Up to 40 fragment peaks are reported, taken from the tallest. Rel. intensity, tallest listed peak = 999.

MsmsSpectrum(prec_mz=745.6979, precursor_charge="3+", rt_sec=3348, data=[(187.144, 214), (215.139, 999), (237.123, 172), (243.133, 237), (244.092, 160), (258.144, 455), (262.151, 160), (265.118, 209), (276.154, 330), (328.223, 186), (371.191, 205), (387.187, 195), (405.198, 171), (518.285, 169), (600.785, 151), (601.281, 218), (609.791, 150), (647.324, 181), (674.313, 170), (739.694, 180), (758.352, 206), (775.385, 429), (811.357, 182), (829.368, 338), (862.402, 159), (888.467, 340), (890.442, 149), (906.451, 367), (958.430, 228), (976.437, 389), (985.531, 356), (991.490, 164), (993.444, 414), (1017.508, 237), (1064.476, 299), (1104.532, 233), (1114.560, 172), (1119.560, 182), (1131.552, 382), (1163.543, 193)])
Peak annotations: 276.154 (y(2)), 405.198 (y(3)), 518.285 (y(4)), 647.324 (y(5)), 775.385 (y(6)), 888.467 (y(7)), 1017.508 (y(8)), 1131.552 (y(9)), 243.133 (b(2)), 829.368 (b(7)), 976.437 (b(8)), 1104.532 (b(9)), 609.791 (b(10)++), 674.313 (b(11)++), 258.144 (y(2)-H2O), 387.187 (y(3)-H2O), 758.352 (y(6)-NH3), 811.357 (b(7)-H2O), 958.430 (b(8)-H2O), 600.785 (b(10)-H2O++), 601.281 (b(10)-NH3++), 215.139 (a(2)), 739.694 (p-H2O+++), 244.092 (internal-NE), 371.191 (internal-EIQ)
Best hit: ELGERDEFKNEIQEIEEK (very strong, 99%)
Modified residues: none
Error: +0.7 ppm
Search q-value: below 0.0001
Order taken from the database: E1-L2, G3-E7, E17-K18
Looks chimeric with: TLIVAGEGWGTGSSR (2+, m/z 745.88): 262.151 (y(2)), 328.223 (b(3)), 993.444 (y(10)), 1064.476 (y(11)), 1163.543 (y(12))

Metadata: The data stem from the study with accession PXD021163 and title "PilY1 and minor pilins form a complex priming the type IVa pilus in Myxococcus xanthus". Organism(s): Myxococcus xanthus DK 1622. Conditions of this sample: strain: DK1622 derivative. Protein cleavage by trypsin. MS instrument: Q Exactive.